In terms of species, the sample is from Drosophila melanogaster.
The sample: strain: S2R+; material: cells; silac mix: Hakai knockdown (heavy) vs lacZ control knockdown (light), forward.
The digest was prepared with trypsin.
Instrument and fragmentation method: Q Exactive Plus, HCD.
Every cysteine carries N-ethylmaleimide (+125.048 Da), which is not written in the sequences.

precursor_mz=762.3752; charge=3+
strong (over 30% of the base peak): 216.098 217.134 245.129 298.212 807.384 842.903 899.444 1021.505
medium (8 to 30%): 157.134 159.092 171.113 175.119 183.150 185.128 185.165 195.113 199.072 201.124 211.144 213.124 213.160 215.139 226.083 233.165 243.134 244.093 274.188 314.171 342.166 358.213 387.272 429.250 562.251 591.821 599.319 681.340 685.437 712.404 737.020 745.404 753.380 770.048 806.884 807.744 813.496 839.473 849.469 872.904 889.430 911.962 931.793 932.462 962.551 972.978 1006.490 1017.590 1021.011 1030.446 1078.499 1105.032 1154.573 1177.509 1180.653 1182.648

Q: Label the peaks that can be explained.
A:
185.128: y1 +R[Label:13C(6)15N(4)]
298.212: y2 +L
599.319: y4 +WD
712.404: y5 +I
849.469: y6 +H
962.551: y7 +L
591.821: y9^2 +GY
807.384: y14^2
842.903: y15^2 +A
899.444: y16^2 +I
972.978: y17^2 +F
1021.505: y18^2 +P
681.340: y18^3
244.093: b2 +NE
226.083: b2-H2O
216.098: a2
217.134: internal-PF-CO
245.129: internal-PF
358.213: internal-PFI
429.250: internal-PFIA
159.092: Imm-W

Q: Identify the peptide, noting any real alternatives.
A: NEPFIASGGDDGYLHIWDLR[Label:13C(6)15N(4)] 90%